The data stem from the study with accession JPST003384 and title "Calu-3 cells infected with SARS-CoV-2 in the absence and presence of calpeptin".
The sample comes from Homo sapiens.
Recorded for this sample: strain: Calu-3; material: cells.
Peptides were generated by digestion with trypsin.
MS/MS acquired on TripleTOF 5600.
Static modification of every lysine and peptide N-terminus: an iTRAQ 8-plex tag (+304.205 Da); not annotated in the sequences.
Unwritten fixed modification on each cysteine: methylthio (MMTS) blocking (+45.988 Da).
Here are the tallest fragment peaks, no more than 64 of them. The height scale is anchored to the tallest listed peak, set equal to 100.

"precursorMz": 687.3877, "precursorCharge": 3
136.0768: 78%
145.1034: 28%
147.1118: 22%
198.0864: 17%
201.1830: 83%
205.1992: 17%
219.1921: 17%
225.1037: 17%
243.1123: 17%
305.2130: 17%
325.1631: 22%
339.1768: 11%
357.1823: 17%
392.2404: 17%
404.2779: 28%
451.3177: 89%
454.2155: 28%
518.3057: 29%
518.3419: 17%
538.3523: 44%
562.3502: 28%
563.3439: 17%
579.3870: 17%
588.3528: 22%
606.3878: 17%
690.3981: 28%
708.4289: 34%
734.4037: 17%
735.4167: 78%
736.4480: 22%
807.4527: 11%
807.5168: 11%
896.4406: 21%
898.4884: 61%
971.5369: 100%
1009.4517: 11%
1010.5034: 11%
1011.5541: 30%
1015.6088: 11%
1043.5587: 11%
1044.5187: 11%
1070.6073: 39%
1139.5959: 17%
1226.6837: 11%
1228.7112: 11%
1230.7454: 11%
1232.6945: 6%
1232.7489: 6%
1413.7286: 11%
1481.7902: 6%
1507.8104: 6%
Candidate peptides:
#1 SLTEYLQNVEQK 0.99
Theoretical neutral mass: 2059.1411 Da
Intensity explained: 39%
Bonds covered: 8 of 11
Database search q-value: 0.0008
Protein match: Kinesin-1 heavy chain (KIF5B, P33176)
Precursor neutral mass: 2059.141 Da
Explained peaks:
- 451.3177: y1+
- 579.3870: y2+
- 708.4289: y3+
- 392.2404: b1+
- 606.3878: b3+
- 735.4167: b4+
- 898.4884: b5+
- 1011.5541: b6+
- 1481.7902: b10+
- 562.3502: y2-NH3+
- 690.3981: y3-H2O+
- 357.1823: VEQ internal
- 136.0768: Y immonium
- 305.2130: tag ion